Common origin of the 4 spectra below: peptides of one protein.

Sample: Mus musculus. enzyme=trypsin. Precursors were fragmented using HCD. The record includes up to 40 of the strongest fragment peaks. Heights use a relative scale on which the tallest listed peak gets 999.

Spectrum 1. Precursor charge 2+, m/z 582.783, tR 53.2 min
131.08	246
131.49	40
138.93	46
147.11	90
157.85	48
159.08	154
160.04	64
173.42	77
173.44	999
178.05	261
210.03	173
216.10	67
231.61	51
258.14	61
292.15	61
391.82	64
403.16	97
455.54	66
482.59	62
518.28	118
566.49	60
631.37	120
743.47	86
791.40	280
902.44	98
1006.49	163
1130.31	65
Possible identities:
* SASQC[+57.0215]LEIEK - 99%
Annotation:
147.11 y_1
518.28 y_4
631.37 y_5
791.40 y_6
1006.49 y_8
159.08 b_2
258.14 y_2-H2O
902.44 y_7-NH3
131.08 a_2
403.16 C[+57.0215]LE internal

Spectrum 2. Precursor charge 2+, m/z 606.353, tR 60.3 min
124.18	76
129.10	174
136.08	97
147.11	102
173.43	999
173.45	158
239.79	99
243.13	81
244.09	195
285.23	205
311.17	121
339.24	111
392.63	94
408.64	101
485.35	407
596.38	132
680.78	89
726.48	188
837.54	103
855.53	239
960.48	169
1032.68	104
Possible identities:
* ENLELQPLKK - 99%
Annotation:
147.11 y_1
485.35 y_4
726.48 y_6
855.53 y_7
244.09 b_2
129.10 y_1-H2O

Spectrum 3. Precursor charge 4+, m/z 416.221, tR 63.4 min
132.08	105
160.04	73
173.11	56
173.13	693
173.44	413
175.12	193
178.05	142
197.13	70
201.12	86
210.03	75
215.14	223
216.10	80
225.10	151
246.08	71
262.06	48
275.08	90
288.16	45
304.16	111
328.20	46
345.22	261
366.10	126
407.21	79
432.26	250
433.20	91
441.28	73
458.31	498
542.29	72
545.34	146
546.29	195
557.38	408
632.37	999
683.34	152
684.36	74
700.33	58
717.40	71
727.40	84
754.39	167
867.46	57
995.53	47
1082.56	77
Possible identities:
* LEISHSQIAHLEER - 99%
Annotation:
175.12 y_1
304.16 y_2
433.20 y_3
546.29 y_4
683.34 y_5
754.39 y_6
867.46 y_7
995.53 y_8
1082.56 y_9
407.21 y_10(3+)
215.14 a_2

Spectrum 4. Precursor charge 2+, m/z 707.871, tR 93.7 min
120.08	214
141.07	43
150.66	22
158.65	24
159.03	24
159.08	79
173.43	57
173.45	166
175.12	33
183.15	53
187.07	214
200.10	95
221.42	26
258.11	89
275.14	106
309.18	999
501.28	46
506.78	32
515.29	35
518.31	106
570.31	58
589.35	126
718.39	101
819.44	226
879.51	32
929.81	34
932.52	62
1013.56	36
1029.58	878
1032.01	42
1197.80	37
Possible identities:
* GEAQPLTEAPFVR - 99%
Annotation:
175.12 y_1
518.31 y_4
589.35 y_5
718.39 y_6
819.44 y_7
932.52 y_8
1029.58 y_9
515.29 y_9(2+)
187.07 b_2
258.11 b_3
501.28 y_4-NH3
506.78 y_9-NH3(2+)
570.31 y_10-H2O(2+)
159.08 a_2
200.10 AQ internal
120.08 immonium F

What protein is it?
Cancer-associated gene 1 protein homolog (Cage1, Q5IR70).

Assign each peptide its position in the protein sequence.
GEAQPLTEAPFVR (178-190), SASQCLEIEK (443-452), ENLELQPLKK (609-618), LEISHSQIAHLEER (790-803).

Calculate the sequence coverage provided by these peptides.
Coverage by residue: 47 of 849 (6%).